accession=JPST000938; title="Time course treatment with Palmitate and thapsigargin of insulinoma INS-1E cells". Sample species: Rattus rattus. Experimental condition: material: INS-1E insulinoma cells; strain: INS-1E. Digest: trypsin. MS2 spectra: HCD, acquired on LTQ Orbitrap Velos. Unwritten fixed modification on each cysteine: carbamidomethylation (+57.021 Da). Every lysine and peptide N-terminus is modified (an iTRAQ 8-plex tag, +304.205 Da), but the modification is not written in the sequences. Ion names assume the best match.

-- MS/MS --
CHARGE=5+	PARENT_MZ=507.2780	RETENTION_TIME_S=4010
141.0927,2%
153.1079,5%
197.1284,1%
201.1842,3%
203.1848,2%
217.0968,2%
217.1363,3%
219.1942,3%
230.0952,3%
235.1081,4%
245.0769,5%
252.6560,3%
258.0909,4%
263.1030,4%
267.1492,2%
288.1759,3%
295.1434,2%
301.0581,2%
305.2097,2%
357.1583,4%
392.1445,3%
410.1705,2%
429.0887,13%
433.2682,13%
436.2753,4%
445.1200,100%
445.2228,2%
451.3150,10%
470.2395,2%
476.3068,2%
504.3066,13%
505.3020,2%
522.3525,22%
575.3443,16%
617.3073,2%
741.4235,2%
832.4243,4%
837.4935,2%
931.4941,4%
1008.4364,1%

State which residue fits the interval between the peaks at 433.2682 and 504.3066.
That is a gap of 71.0384, so it matches alanine (A) (residue mass 71.0371).

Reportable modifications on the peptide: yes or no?
Negative.

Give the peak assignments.
451.3150 = y_1 +K | 522.3525 = y_2 +A | 837.4935 = y_5 +DSI | 433.2682 = b_1 +Q | 504.3066 = b_2 +A | 575.3443 = b_3 +A | 832.4243 = b_5 +PC | 931.4941 = b_6 +V | 476.3068 = a_2 | 357.1583 = internal-PCV | 392.1445 = internal-FDE | 410.1705 = internal-FFD | 470.2395 = internal-PCVL | 617.3073 = internal-PCVLF | 305.2097 = tag ion | 505.3020 = b_2 13C

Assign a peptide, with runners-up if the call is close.
QAAPCVLFFDELDSIAK, confident

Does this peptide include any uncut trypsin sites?
Zero missed sites.

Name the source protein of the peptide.
Transitional endoplasmic reticulum ATPase (Vcp, P46462, Rattus norvegicus), residues 568 to 584.